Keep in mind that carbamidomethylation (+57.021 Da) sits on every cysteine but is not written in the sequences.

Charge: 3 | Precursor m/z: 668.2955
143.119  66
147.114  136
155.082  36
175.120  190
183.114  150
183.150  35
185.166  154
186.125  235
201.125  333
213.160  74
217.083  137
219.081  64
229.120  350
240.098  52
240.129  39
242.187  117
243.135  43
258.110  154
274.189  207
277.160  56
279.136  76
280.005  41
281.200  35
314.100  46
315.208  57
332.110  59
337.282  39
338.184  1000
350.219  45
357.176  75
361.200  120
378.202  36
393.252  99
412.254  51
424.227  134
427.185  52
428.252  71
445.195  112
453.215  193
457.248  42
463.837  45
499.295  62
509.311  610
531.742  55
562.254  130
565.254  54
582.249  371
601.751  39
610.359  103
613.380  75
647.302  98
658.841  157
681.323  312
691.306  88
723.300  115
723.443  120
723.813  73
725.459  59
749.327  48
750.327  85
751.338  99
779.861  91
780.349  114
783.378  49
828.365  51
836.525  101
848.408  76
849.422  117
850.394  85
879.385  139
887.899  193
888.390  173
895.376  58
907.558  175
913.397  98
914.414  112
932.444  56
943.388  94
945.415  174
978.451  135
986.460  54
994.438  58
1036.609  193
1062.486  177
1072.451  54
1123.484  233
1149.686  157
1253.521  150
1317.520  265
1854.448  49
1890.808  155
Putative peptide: LDSELKN(deam)MQDM(ox)VEDYR (95%)
Chemical formula: C82H131N21O33S2 | Bond coverage: 14 of 15 | Organism: Homo sapiens
Peak annotations: {"y2": 338.18, "y4": 582.25, "b2": 229.12, "a2": 201.13, "y5": 681.32, "y10": 1317.52, "y3": 453.22, "y14^2+": 887.90, "y1": 175.12, "y15^2+": 945.42, "y10-64": 1253.52, "y14-17^2+": 879.39, "y11^2+": 723.30, "b4": 445.20, "y7": 943.39, "y12^2+": 779.86, "int. DSE": 332.11, "b8": 932.44, "b4-18": 427.19, "y6": 828.37, "int. DSE-18": 314.10, "y9^2+": 601.75}

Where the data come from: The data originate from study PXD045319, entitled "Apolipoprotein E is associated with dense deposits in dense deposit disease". This sample is of Homo sapiens origin. Sample details: material: laser-microdissected glomeruli (FFPE kidney biopsy); clinical group: dense deposit disease. Proteins were cut into peptides with trypsin.